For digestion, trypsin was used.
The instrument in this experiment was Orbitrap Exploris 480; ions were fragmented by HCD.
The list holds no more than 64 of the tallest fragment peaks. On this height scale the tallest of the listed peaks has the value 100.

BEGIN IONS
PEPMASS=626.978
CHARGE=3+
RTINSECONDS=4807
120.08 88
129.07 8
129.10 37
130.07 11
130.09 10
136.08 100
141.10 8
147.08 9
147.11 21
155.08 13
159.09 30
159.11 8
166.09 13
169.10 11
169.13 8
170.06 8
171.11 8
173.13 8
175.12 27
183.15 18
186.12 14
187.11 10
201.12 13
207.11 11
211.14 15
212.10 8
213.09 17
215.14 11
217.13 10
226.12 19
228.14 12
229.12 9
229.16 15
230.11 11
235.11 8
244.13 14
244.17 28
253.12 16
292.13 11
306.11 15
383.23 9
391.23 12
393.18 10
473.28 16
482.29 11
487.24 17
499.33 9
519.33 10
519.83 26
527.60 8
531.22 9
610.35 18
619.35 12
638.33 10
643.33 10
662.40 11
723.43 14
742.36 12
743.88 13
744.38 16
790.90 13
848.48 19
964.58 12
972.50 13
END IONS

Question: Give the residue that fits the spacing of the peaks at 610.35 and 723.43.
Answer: Gap: 113.08 | Match: leucine or isoleucine (L/I) | Residue mass: 113.08

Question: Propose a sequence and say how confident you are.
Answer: AGYTPDYM[Oxidation]QLLQHVAR
Assignment confidence: confident

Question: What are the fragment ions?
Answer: imm(Y) (136.08), y1 (175.12), y5 (610.35), y12 2+ isotope (744.38), y6 (723.43), y12 2+ (743.88), y8 (964.58), y4 (482.29), b3 (292.13), b4 (393.18), b2 (129.07)